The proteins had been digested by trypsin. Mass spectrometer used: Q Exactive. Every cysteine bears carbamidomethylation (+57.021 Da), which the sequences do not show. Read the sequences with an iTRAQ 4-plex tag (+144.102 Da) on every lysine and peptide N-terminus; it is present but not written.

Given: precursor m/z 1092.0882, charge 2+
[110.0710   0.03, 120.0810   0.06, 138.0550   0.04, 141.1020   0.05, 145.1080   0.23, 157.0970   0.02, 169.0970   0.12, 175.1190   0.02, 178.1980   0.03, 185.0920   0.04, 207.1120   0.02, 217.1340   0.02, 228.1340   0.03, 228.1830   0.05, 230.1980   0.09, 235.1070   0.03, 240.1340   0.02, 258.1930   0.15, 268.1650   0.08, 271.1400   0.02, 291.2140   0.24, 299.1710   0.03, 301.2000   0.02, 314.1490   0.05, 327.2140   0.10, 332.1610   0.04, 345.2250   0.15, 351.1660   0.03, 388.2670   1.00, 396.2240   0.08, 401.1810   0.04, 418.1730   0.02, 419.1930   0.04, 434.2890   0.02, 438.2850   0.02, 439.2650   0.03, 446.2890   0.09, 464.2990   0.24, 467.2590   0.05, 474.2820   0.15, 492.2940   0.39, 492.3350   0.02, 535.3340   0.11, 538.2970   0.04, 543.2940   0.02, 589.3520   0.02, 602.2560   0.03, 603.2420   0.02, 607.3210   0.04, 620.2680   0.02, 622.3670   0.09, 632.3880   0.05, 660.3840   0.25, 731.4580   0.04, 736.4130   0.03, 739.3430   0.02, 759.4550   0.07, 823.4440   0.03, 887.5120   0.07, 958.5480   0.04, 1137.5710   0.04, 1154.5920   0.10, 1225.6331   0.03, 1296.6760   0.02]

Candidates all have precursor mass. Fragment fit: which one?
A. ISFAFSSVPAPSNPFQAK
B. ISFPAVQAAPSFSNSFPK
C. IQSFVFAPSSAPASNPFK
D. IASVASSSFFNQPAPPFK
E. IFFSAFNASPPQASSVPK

ISFPAVQAAPSFSNSFPK, listed as B.

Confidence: very strong
Peak annotations: [(120.0810, "immonium F"), (141.1020, "internal PA-CO"), (145.1080, "tag ion"), (157.0970, "internal PS-CO"), (169.0970, "internal PA"), (185.0920, "internal PS"), (207.1120, "internal SF-CO"), (228.1340, "internal VQ"), (230.1980, "a1"), (235.1070, "internal SF"), (240.1340, "internal AAP"), (258.1930, "b1"), (268.1650, "internal PAV"), (271.1400, "internal QAA"), (291.2140, "y1"), (299.1710, "internal AVQ"), (314.1490, "internal SFP-H2O"), (327.2140, "b2-H2O"), (332.1610, "internal SFP"), (345.2250, "b2"), (388.2670, "y2"), (396.2240, "internal PAVQ"), (419.1930, "internal PSFS"), (464.2990, "a3"), (467.2590, "internal PAVQA"), (474.2820, "b3-H2O"), (492.2940, "b3"), (535.3340, "y3"), (538.2970, "internal PAVQAA"), (589.3520, "b4"), (620.2680, "internal PSFSNS"), (622.3670, "y4"), (632.3880, "a5"), (660.3840, "b5"), (731.4580, "a6"), (736.4130, "y5"), (759.4550, "b6"), (823.4440, "y6"), (887.5120, "b7"), (958.5480, "b8"), (1137.5710, "y9-NH3"), (1154.5920, "y9"), (1225.6331, "y10"), (1296.6760, "y11")]